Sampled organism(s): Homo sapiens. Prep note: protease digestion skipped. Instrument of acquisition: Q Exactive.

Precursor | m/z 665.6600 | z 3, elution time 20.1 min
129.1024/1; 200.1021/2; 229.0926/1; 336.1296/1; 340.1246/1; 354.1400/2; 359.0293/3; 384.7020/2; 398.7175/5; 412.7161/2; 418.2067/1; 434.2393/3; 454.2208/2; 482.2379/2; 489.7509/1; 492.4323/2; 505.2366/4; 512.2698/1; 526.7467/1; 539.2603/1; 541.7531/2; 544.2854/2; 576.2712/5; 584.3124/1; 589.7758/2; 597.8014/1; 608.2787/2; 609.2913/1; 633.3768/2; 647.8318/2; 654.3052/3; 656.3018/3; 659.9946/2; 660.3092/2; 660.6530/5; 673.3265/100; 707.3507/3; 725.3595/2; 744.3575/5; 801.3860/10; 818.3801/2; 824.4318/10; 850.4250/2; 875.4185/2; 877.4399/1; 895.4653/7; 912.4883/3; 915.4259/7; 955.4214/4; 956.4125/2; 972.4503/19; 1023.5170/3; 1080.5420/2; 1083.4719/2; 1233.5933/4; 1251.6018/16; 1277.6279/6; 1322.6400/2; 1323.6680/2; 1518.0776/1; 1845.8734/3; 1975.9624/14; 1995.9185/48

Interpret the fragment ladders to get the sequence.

For the precursor at m/z 665.6600 in charge state 3+, the neutral mass is 1993.958 Da.

y series, C-terminal end first, starting from the mass of water plus a proton (19.018):
y 418.2067: +399.1889 = a stretch that the mass alone does not identify
y 505.2366: +87.0299 = S
y 576.2712: +71.0346 = A
y 673.3265: +97.0553 = P
y 744.3575: +71.0310 = A
y 801.3860: +57.0285 = G
y 915.4259: +114.0399 = N
y 972.4503: +57.0244 = G
From the end of the y ladder to the whole peptide (MH+): 1022.52 = a stretch that the mass alone does not identify

b series, N-terminal end first, starting from the mass of a proton (1.007):
b 354.1400: +353.1327 = a stretch that the mass alone does not identify
b 482.2379: +128.0979 = K
b 539.2603: +57.0224 = G
b 725.3595: +186.0992 = a gap that may be W, or S + V (this step gives no order)
b 824.4318: +99.0723 = V
b 895.4653: +71.0335 = A
b 1023.5170: +128.0517 = Q
b 1080.5420: +57.0250 = G
b 1251.6018: +171.0598 = a gap that may be G + N (this step gives no order)
b 1322.6400: +71.0382 = A

Partial sequence: [353.1327 Da]KG[186.0992 Da]VAQGNGAPAS[399.1889 Da].

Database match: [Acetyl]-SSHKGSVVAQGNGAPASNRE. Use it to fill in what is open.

[Acetyl]-SSH accounts for the 353.1327 gap (calc. 353.134).
SV accounts for the 186.0992 gap (calc. 186.100).
NRE accounts for the 399.1889 gap (calc. 399.187).
Total: 1993.957 Da calculated, 1993.958 Da from the precursor.

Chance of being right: 0.99
Peak assignments: 200.10: int AQ, 229.09: int GNG, 336.13: b3-H2O, 354.14: b3, 412.72: b8++, 418.21: y3, 482.24: b4, 505.24: y4, 512.27: b10++, 539.26: b5, 541.75: y11-H2O++, 576.27: y5, 597.80: b12++, 608.28: b6-H2O, 656.30: y6-NH3, 659.99: parent-NH3+++, 673.33: y6, 707.35: b7-H2O, 725.36: b7, 744.36: y7, 801.39: y8, 824.43: b8, 877.44: b9-H2O, 895.47: b9, 915.43: y9, 955.42: y10-NH3, 972.45: y10, 1023.52: b10, 1080.54: b11, 1083.47: y11-NH3, 1233.59: b13-H2O, 1251.60: b13, 1322.64: b14